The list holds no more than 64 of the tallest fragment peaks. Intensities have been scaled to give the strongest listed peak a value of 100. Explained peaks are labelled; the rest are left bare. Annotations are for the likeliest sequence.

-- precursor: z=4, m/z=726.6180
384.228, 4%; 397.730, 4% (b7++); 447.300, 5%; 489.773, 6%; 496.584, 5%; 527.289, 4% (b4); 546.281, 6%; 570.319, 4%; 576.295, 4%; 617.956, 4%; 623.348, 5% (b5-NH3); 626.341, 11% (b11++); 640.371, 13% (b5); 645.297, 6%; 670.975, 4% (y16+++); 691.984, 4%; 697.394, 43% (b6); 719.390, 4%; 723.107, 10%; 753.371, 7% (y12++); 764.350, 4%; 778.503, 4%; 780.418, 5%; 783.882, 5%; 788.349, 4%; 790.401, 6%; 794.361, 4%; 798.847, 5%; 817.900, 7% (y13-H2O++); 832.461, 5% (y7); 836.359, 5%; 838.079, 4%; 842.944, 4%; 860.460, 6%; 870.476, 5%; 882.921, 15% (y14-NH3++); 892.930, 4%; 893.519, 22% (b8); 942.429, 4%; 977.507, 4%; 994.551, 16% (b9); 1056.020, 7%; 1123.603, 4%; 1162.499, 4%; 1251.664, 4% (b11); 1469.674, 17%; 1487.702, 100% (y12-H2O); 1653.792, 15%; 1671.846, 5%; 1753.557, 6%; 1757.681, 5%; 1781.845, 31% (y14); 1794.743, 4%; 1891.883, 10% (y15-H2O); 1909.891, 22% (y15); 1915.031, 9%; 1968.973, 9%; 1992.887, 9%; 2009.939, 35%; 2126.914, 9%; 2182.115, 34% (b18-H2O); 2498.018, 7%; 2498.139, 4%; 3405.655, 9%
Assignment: LREQLGPVTQEFW(ox)DNLEKETEGLR (outside chance, 35%); or something else (favoured, 65%)
Observed mass: 2902.443 Da

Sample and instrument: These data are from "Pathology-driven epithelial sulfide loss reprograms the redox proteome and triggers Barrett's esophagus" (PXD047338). Derived from Homo sapiens. The sample: material: esophageal biopsy. Protein cleavage by trypsin. Spectrometer: timsTOF Pro 2.